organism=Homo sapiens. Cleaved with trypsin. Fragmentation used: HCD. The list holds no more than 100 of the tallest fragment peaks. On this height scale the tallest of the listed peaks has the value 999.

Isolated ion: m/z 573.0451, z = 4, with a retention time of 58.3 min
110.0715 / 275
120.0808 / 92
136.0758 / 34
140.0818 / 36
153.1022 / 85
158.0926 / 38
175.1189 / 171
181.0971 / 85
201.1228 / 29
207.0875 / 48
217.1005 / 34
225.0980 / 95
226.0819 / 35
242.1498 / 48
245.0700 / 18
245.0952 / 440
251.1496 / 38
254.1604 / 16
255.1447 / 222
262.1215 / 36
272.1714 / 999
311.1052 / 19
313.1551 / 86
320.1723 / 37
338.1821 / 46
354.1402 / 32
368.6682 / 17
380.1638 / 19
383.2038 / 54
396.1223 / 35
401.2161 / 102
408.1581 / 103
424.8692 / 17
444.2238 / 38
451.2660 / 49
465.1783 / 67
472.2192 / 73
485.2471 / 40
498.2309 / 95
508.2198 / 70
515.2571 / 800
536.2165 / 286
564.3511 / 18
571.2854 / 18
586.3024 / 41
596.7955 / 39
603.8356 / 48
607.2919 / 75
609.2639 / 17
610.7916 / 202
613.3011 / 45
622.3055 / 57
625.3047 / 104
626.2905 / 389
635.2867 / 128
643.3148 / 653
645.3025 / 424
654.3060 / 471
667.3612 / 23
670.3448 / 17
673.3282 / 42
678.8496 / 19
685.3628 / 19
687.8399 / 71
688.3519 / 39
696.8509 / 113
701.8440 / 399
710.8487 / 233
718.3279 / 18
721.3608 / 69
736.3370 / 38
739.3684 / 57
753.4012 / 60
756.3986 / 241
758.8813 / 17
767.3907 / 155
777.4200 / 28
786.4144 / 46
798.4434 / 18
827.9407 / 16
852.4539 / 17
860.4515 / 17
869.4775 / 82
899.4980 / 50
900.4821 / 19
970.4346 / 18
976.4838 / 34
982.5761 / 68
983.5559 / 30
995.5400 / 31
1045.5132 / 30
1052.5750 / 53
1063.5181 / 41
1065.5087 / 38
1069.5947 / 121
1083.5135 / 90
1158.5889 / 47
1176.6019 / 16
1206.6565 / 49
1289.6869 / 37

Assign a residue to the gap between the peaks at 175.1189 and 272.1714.
The separation is 97.0525, consistent with proline (P) at residue mass 97.0528.

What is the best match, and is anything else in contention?
PM(ox)YGAVTSFLHSLIIQNEPR - 0.99

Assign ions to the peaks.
{"Imm-H": 110.0715, "Imm-F": 120.0808, "Imm-Y": 136.0758, "y1-NH3+": 158.0926, "y1+": 175.1189, "b2-CH4SO+": 181.0971, "int(VT)": 201.1228, "int(HS-H2O)": 207.0875, "a2+": 217.1005, "int(HS)": 225.0980, "int(IQ)": 242.1498, "b2+": 245.0952, "int(LH)": 251.1496, "y2-H2O+": 254.1604, "y2-NH3+": 255.1447, "y2+": 272.1714, "int(M(ox)Y)": 311.1052, "y5-H2O++": 313.1551, "int(LHS-H2O)": 320.1723, "int(LHS)": 338.1821, "a3+": 380.1638, "y3-H2O+": 383.2038, "y3+": 401.2161, "b3+": 408.1581, "int(LHSL)": 451.2660, "b4+": 465.1783, "b5-CH4SO+": 472.2192, "int(SFLH)": 485.2471, "y4-NH3+": 498.2309, "a5+": 508.2198, "y4+": 515.2571, "b5+": 536.2165, "b6-CH4SO+": 571.2854, "y10++": 603.8356, "a6+": 607.2919, "b11++": 610.7916, "y5-H2O+": 625.3047, "y5-NH3+": 626.2905, "b6+": 635.2867, "y5+": 643.3148, "b12-H2O++": 645.3025, "b12++": 654.3060, "b13-H2O++": 701.8440, "b13++": 710.8487, "b7-H2O+": 718.3279, "b7+": 736.3370, "y6-NH3+": 739.3684, "y6+": 756.3986, "b14++": 767.3907, "y13++": 777.4200, "y14++": 827.9407, "y7-NH3+": 852.4539, "y7+": 869.4775, "b9+": 970.4346, "y8+": 982.5761, "y9-NH3+": 1052.5750, "b10-H2O+": 1065.5087, "y9+": 1069.5947, "b10+": 1083.5135, "y10+": 1206.6565}

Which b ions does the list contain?
b2, b3, b4, b5, b6, b7, b9, b10, b11, b12, b13 and b14.

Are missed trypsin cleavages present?
Zero.

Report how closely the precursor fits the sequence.
From the calculated m/z, 573.0479, an error of -4.8 ppm follows.

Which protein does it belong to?
F-box only protein 4 (FBXO4, Q9UKT5), residues 159 to 178.